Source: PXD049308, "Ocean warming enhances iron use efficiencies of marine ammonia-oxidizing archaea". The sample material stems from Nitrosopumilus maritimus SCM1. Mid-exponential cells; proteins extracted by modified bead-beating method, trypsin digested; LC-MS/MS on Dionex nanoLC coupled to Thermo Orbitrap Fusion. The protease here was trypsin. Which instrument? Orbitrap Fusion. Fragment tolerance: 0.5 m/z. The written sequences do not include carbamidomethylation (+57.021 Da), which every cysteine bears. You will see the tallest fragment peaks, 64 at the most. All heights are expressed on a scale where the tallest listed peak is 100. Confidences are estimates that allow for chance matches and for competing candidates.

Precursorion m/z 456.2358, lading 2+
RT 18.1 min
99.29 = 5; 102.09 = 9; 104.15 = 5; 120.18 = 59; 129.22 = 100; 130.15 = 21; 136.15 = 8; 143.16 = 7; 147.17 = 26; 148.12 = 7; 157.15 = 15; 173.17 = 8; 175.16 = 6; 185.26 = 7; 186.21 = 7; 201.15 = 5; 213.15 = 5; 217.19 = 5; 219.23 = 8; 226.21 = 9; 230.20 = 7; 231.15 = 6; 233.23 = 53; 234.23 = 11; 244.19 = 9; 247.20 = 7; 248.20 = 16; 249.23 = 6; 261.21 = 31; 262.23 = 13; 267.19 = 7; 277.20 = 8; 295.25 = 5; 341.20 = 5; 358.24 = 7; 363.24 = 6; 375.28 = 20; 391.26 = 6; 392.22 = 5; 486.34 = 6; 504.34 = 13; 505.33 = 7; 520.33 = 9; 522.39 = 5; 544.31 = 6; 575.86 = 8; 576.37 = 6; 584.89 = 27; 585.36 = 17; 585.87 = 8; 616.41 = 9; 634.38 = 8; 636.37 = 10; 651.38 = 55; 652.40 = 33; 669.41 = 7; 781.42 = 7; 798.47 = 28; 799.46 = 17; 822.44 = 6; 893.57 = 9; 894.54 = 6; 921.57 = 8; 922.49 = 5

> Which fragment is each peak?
[(147.17, "y1"), (375.28, "y3"), (504.34, "y4"), (651.38, "y5"), (798.47, "y6"), (129.22, "y1-H2O"), (358.24, "y3-NH3"), (486.34, "y4-H2O"), (781.42, "y6-NH3"), (233.23, "a2"), (244.19, "y2-NH3 or b2-NH3"), (261.21, "y2 or b2"), (120.18, "imm(F)"), (799.46, "y6 isotope")]

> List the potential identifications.
IFFENNK
Est. probability: 0.99

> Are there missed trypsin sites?
No.

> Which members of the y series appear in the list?
y1, y3, y4, y5 and y6.